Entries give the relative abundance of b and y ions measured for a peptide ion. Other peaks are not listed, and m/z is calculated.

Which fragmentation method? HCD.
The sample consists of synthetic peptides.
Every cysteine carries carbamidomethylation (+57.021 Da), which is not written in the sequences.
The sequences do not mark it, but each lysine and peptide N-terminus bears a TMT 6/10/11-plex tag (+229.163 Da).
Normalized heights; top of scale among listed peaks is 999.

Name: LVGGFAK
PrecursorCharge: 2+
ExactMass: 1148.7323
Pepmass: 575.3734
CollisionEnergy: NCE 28
peaks:
  - {mz: 343.254, intensity: 939, label: "b1"}
  - {mz: 376.276, intensity: 130, label: "y1"}
  - {mz: 442.323, intensity: 799, label: "b2"}
  - {mz: 447.313, intensity: 180, label: "y2"}
  - {mz: 499.344, intensity: 160, label: "b3"}
  - {mz: 594.381, intensity: 110, label: "y3"}
  - {mz: 651.403, intensity: 120, label: "y4"}
  - {mz: 703.434, intensity: 140, label: "b5"}
  - {mz: 708.424, intensity: 999, label: "y5"}
  - {mz: 774.471, intensity: 120, label: "b6"}
  - {mz: 807.493, intensity: 879, label: "y6"}

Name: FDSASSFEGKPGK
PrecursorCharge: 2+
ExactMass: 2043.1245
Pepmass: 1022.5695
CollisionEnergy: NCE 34
peaks:
  - {mz: 376.276, intensity: 190, label: "y1"}
  - {mz: 377.239, intensity: 160, label: "b1"}
  - {mz: 492.266, intensity: 529, label: "b2"}
  - {mz: 530.350, intensity: 999, label: "y3"}
  - {mz: 537.340, intensity: 40, label: "y6^2"}
  - {mz: 579.298, intensity: 170, label: "b3"}
  - {mz: 610.874, intensity: 30, label: "y7^2"}
  - {mz: 650.335, intensity: 100, label: "b4"}
  - {mz: 654.390, intensity: 60, label: "y8^2"}
  - {mz: 697.906, intensity: 30, label: "y9^2"}
  - {mz: 733.424, intensity: 40, label: "y10^2"}
  - {mz: 737.367, intensity: 120, label: "b5"}
  - {mz: 757.898, intensity: 290, label: "b10^2"}
  - {mz: 776.940, intensity: 270, label: "y11^2"}
  - {mz: 806.425, intensity: 50, label: "b11^2"}
  - {mz: 824.399, intensity: 90, label: "b6"}
  - {mz: 834.454, intensity: 60, label: "y12^2"}
  - {mz: 834.935, intensity: 110, label: "b12^2"}
  - {mz: 887.608, intensity: 50, label: "y4"}
  - {mz: 971.467, intensity: 60, label: "b7"}
  - {mz: 1073.672, intensity: 90, label: "y6"}
  - {mz: 1100.510, intensity: 150, label: "b8"}
  - {mz: 1157.531, intensity: 40, label: "b9"}
  - {mz: 1220.740, intensity: 90, label: "y7"}
  - {mz: 1307.772, intensity: 60, label: "y8"}
  - {mz: 1394.804, intensity: 80, label: "y9"}
  - {mz: 1514.789, intensity: 140, label: "b10"}
  - {mz: 1552.874, intensity: 90, label: "y11"}

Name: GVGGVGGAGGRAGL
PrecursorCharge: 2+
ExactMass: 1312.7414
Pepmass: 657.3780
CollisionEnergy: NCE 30
peaks:
  - {mz: 132.102, intensity: 50, label: "y1"}
  - {mz: 189.123, intensity: 70, label: "y2"}
  - {mz: 260.160, intensity: 110, label: "y3"}
  - {mz: 287.192, intensity: 190, label: "b1"}
  - {mz: 386.260, intensity: 480, label: "b2"}
  - {mz: 443.282, intensity: 200, label: "b3"}
  - {mz: 473.283, intensity: 40, label: "y5"}
  - {mz: 500.303, intensity: 110, label: "b4"}
  - {mz: 527.801, intensity: 629, label: "b11^2"}
  - {mz: 530.305, intensity: 50, label: "y6"}
  - {mz: 563.320, intensity: 210, label: "b12^2"}
  - {mz: 591.831, intensity: 130, label: "b13^2"}
  - {mz: 599.371, intensity: 350, label: "b5"}
  - {mz: 601.342, intensity: 999, label: "y7"}
  - {mz: 656.393, intensity: 170, label: "b6"}
  - {mz: 658.363, intensity: 500, label: "y8"}
  - {mz: 713.414, intensity: 180, label: "b7"}
  - {mz: 715.385, intensity: 340, label: "y9"}
  - {mz: 784.451, intensity: 220, label: "b8"}
  - {mz: 814.453, intensity: 70, label: "y10"}
  - {mz: 841.473, intensity: 90, label: "b9"}
  - {mz: 871.474, intensity: 100, label: "y11"}
  - {mz: 898.494, intensity: 90, label: "b10"}
  - {mz: 928.496, intensity: 509, label: "y12"}
  - {mz: 1027.564, intensity: 150, label: "y13"}

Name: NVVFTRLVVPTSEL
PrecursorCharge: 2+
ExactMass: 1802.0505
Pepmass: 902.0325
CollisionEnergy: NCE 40
peaks:
  - {mz: 132.102, intensity: 60, label: "y1"}
  - {mz: 261.145, intensity: 30, label: "y2"}
  - {mz: 344.213, intensity: 999, label: "b1"}
  - {mz: 348.177, intensity: 50, label: "y3"}
  - {mz: 443.282, intensity: 659, label: "b2"}
  - {mz: 449.224, intensity: 40, label: "y4"}
  - {mz: 530.329, intensity: 260, label: "b7^2"}
  - {mz: 542.350, intensity: 679, label: "b3"}
  - {mz: 546.277, intensity: 310, label: "y5"}
  - {mz: 579.863, intensity: 400, label: "b8^2"}
  - {mz: 629.398, intensity: 290, label: "b9^2"}
  - {mz: 645.345, intensity: 50, label: "y6"}
  - {mz: 677.924, intensity: 60, label: "b10^2"}
  - {mz: 689.418, intensity: 400, label: "b4"}
  - {mz: 728.448, intensity: 70, label: "b11^2"}
  - {mz: 771.964, intensity: 50, label: "b12^2"}
  - {mz: 790.466, intensity: 130, label: "b5"}
  - {mz: 836.485, intensity: 60, label: "b13^2"}
  - {mz: 946.567, intensity: 90, label: "b6"}
  - {mz: 1013.599, intensity: 40, label: "y9"}
  - {mz: 1059.651, intensity: 40, label: "b7"}
  - {mz: 1114.647, intensity: 70, label: "y10"}
  - {mz: 1158.720, intensity: 180, label: "b8"}
  - {mz: 1257.788, intensity: 140, label: "b9"}
  - {mz: 1261.715, intensity: 120, label: "y11"}
  - {mz: 1360.783, intensity: 180, label: "y12"}
  - {mz: 1459.852, intensity: 70, label: "y13"}